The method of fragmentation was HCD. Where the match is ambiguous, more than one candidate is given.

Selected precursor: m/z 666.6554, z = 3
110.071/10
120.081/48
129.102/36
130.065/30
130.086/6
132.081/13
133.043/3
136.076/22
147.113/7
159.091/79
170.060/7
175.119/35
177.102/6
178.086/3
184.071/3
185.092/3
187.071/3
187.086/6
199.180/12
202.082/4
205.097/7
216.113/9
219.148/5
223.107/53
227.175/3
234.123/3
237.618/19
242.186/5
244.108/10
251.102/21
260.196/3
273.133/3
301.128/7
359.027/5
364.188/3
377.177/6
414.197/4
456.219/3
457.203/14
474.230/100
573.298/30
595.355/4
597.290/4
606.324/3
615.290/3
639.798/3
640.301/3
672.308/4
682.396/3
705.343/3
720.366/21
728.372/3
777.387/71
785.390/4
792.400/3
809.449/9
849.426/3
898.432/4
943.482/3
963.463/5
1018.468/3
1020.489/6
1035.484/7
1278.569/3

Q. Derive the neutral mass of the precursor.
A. The neutral mass is 1996.944 Da, from (m/z − 1.00728) × 3.

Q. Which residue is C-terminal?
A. It is arginine (R).

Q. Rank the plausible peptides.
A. SYLKNWGEGWGFVPSDR
Match confidence: very strong, 99%

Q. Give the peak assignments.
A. 120.08: imm F, 136.08: imm Y, 159.09: imm W, 175.12: y1, 177.10: GF-CO internal, 185.09: PS internal, 187.07: GE internal, 205.10: GF internal, 216.11: WG-CO internal, 223.11: a2, 237.62: y4++, 242.19: LK internal, 244.11: WG internal, 251.10: b2, 273.13: NW-CO internal, 301.13: NW internal, 364.19: b3, 377.18: y3, 456.22: y4-H2O, 457.20: y4-NH3, 474.23: y4, 573.30: y5, 606.32: b5, 639.80: b11++, 640.30: b11++ M+1, 720.37: y6, 777.39: y7, 792.40: b6, 849.43: b7, 963.46: y8, 1018.47: b9-NH3, 1020.49: y9, 1035.48: b9

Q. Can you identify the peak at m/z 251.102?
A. The signal at m/z 251.102 is annotated b2: the first 2 residues (SY), charge 1+.